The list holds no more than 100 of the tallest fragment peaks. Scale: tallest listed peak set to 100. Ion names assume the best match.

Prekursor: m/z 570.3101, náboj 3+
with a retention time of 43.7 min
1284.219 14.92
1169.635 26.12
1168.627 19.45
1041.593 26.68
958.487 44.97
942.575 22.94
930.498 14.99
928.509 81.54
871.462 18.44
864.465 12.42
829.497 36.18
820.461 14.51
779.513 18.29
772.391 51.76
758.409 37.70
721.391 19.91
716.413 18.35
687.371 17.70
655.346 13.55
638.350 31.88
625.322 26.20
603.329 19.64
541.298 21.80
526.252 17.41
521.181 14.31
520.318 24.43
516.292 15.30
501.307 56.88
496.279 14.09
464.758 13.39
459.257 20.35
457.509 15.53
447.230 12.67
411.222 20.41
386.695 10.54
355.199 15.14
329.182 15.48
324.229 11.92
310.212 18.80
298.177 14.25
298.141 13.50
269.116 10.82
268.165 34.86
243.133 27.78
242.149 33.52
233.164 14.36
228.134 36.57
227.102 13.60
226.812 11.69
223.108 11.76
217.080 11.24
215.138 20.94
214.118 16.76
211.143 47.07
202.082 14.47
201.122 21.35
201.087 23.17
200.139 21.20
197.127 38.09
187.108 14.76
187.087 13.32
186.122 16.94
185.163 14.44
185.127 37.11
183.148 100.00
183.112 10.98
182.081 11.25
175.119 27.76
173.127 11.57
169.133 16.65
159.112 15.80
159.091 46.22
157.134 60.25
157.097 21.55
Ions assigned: {"411.222": "y3 +TYK", "526.252": "y4 +D", "625.322": "y5 +V", "772.391": "y6 +F", "386.695": "y6++", "871.462": "y7 +V", "958.487": "y8 +S", "1168.627": "y10 +PL", "185.127": "b2 +AI", "242.149": "b3 +G", "541.298": "b6 +VAE", "638.350": "b7 +P", "820.461": "b9-H2O", "157.134": "a2", "228.134": "int GVA", "298.141": "int AEP", "298.177": "int PLS", "1169.635": "y10 iso1"}
Putative peptide: AIGVAEPLSVFVDTYK
Estimated confidence: very high
Next best: none
Molecular formula: C80H125N17O24
Calculated mass: 1707.9083 Da
Backbone bonds with an ion: 10 of 15
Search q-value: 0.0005
Cleavage: one end was not made by the enzyme
Order not fixed by the main ion series: A1-I2, V4-E6, T14-K16

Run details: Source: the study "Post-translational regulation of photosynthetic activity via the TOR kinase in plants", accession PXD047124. Sampled organism(s): Nicotiana benthamiana. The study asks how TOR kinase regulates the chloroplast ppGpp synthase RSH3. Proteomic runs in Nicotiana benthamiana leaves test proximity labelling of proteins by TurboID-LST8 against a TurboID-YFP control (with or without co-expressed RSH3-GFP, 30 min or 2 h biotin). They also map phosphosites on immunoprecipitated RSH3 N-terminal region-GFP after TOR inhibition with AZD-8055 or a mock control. Enzymatic digestion was performed using trypsin. For these measurements the instrument was Q Exactive and fragmentation was done by HCD.